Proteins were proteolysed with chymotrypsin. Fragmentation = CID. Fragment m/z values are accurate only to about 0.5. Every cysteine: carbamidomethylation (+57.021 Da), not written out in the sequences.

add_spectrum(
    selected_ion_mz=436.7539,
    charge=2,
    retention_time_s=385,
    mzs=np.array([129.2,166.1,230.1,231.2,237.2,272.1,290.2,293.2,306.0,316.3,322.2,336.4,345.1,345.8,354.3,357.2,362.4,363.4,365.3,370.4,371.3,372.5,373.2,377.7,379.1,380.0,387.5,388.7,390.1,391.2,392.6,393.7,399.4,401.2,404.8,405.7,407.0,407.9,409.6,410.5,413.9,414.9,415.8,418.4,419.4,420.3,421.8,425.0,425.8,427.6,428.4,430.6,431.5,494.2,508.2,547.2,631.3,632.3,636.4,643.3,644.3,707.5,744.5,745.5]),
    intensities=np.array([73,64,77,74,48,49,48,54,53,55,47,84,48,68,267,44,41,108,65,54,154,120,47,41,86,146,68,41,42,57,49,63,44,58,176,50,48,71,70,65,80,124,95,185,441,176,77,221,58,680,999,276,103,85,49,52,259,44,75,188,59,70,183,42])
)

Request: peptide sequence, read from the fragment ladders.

In neutral form, the 2+ precursor at m/z 436.7539 has a mass of 871.493 Da.

Starting from water plus a proton (19.018), the y series reads from the C-terminus:
y1 166.1: +147.1 = F
y2 237.2: +71.1 = A
y3 365.3: +128.1 = K/Q
y4 494.2: +128.9 = E
y5 631.3: +137.1 = H
y6 744.5: +113.2 = L/I
The whole peptide (MH+) lies 128.0 above the last y ion, matching K/Q

Start at 1.007 (a proton) and follow the b series from the N-terminus:
b 379.1: +378.1 = a gap, not read here
b 508.2: +129.1 = E
b 636.4: +128.2 = K/Q
b 707.5: +71.1 = A
Between the last b ion and the whole peptide (MH+ - H2O): 147.0 = F

Peptide matched to the spectrum: KIHEKAF, computed mass 871.492 Da. The mass differences alone cannot distinguish L from I or K from Q.

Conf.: firm, 99%
Ions assigned:
| m/z | ion |
|---|---|
| 166.1 | y1 |
| 237.2 | y2 |
| 365.3 | y3 |
| 494.2 | y4 |
| 631.3 | y5 |
| 744.5 | y6 |
| 379.1 | b3 |
| 508.2 | b4 |
| 636.4 | b5 |
| 707.5 | b6 |
| 354.3 | b6^2 |
| 362.4 | b3-NH3 |
| 427.6 | prec-H2O^2 |
| 632.3 | y5+i |
| 745.5 | y6+i |